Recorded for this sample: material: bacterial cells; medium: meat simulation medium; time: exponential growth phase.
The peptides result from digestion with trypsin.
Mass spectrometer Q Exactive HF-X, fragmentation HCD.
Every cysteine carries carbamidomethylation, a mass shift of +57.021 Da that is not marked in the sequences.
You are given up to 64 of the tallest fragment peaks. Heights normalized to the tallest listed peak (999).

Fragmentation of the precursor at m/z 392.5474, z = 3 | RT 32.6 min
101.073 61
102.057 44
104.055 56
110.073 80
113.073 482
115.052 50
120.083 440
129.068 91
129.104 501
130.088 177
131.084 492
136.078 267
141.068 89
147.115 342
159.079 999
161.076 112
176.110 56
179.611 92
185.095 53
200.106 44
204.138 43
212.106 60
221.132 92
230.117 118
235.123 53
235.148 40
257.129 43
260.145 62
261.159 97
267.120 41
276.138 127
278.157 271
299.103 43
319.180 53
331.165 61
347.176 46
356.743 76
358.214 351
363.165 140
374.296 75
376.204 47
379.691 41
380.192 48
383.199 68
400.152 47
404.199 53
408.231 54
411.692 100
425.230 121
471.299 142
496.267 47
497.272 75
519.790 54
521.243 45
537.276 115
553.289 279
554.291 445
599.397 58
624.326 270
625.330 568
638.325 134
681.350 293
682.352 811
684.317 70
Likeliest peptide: M(ox)SNDIKLPGGK 99%
Calculated mass: 1174.6016 Da
Bond coverage: 7 of 10
Neutral mass: 1174.620 Da
What each peak is: y1 at 147.115; y2 at 204.138; y3 at 261.159; y3 2+ at 131.084; y4 at 358.214; y4 2+ at 179.611; y5 at 471.299; y6 at 599.397; y7 2+ at 356.743; y1-H2O at 129.104; y1-NH3 at 130.088; b4-CH4SO at 400.152; immonium M at 104.055
Likely interfering peptide: TGAGAFMK, 2+, precursor 391.70. Ions: b2 at 159.079; b3 at 230.117; y2 at 278.157; y3 at 425.230; y4 at 496.267; y5 at 553.289; y6 at 624.326; y7 at 681.350